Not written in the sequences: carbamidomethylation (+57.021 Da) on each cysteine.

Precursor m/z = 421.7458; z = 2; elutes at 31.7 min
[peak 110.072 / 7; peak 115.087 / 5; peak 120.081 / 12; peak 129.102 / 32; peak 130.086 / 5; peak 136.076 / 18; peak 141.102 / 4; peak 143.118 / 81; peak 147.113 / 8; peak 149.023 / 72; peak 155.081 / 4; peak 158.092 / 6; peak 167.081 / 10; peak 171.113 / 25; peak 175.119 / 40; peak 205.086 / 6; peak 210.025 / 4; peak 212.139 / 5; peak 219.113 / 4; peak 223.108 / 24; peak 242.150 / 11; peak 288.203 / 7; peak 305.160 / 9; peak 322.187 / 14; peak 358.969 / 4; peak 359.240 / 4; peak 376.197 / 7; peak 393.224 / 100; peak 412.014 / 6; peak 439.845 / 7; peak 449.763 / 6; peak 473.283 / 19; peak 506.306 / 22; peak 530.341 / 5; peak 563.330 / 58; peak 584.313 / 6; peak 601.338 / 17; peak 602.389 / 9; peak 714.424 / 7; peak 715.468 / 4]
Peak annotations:
158.09 → y1-NH3
175.12 → y1
242.15 → b3
288.20 → y2
359.24 → y3
473.28 → y4
584.31 → y5-NH3
601.34 → y5
714.42 → y6
Shortlist:
- GALQNAIR [near certain]
PTMs: none
Explained intensity: 17%
Bonds covered: 6 of 7
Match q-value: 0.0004
Protein: Uncharacterized protein (A0A0F7SS66)
Measured neutral mass: 841.477 Da
Order not fixed by the main ion series: G1-A2

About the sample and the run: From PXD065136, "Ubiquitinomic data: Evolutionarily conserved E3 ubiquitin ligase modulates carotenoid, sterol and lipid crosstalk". The sample is from Phaffia rhodozyma. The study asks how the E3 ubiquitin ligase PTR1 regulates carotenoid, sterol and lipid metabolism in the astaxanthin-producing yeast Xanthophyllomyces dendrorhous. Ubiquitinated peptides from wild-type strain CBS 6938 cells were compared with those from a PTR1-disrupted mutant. Recorded for this sample: strain: CBS 6938; genotype: wild type; material: cells; time: 12 h culture; extract: K-ε-GG ubiquitin remnant peptide enrichment. The digestion used trypsin. The measurements used Q Exactive HF-X as the mass spectrometer and HCD for fragmentation.